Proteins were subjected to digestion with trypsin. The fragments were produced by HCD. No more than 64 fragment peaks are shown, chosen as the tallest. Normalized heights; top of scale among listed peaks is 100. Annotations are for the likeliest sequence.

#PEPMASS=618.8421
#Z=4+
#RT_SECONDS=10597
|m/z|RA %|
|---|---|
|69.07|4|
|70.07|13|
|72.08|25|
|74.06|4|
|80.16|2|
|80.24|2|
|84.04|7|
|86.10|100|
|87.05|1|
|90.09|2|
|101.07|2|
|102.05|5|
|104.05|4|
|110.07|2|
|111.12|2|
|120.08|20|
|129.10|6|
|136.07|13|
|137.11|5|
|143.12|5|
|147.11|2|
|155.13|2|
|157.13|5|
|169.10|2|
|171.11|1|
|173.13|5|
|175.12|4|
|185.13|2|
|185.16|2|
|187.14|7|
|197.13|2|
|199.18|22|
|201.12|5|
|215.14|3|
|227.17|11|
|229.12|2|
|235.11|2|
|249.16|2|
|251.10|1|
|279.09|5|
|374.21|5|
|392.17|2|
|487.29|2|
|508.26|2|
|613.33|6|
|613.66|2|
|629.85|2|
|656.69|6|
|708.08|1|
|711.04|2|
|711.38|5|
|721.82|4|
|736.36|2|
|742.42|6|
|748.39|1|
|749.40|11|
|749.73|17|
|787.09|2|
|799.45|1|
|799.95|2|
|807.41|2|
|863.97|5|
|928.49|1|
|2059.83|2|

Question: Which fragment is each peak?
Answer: L/I immonium (86.10) | V immonium (72.08) | a2+ (199.18) | y19+++ M+1 (749.73) | P immonium (70.07) | Y immonium (136.07) | b2+ (227.17) | y19+++ (749.40) | E-H2O immonium (84.04) | internal TL-CO (187.14) | y17+++ (656.69) | y13++ (742.42) | internal GL-CO (143.12) | internal SI-CO (173.13) | internal DY (279.09) | y15++ (863.97) | E immonium (102.05) | internal SI (201.12) | T immonium (74.06) | y1+ (175.12) | internal TL (215.14) | y8++ (487.29) | y20+++ (787.09) | Q immonium (101.07) | y18+++ (711.04) | internal LDY (392.17) | y14++ M+1 (799.95) | internal LD (229.12) | internal TL-H2O (197.13) | y11++ (629.85) | N immonium (87.05) | y14++ (799.45) | internal DY-CO (251.10) | internal GL (171.11)

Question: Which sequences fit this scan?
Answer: LLDYLQENPKGLDTLVESIRR [99%]